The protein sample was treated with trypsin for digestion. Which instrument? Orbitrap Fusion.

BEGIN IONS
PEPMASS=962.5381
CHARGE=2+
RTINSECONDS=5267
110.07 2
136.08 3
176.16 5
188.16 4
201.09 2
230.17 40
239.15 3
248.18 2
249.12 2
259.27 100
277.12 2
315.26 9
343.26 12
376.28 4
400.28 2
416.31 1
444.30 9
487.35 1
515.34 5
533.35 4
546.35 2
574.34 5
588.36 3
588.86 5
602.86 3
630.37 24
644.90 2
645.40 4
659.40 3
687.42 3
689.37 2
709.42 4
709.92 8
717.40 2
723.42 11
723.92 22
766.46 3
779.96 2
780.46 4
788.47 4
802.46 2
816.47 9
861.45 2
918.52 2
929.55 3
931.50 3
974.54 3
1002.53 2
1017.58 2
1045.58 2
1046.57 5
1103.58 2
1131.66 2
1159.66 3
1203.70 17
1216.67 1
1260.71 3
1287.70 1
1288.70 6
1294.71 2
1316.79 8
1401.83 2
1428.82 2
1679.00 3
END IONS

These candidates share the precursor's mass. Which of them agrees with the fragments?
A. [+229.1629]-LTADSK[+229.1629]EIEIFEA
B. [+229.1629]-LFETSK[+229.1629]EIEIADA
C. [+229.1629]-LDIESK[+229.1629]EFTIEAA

[+229.1629]-LTADSK[+229.1629]EIEIFEA, choice A. The b and y ion matches total 10 for A, 1 for B and 1 for C.

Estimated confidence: secure, 99%
Fragment assignments:
- y9+, 1294.71
- b1+, 343.26
- b2+, 444.30
- b3+, 515.34
- b4+, 630.37
- b5+, 717.40
- b7+, 1203.70
- b8+, 1316.79
- b9++, 723.42
- b10++, 779.96
- y2-H2O+, 201.09
- a1+, 315.26
- a2+, 416.31
- a3+, 487.35
- int SK[+229.1629]E, 574.34
- int SK[+229.1629]EI, 687.42
- int DSK[+229.1629]E, 689.37
- intact tag, 230.17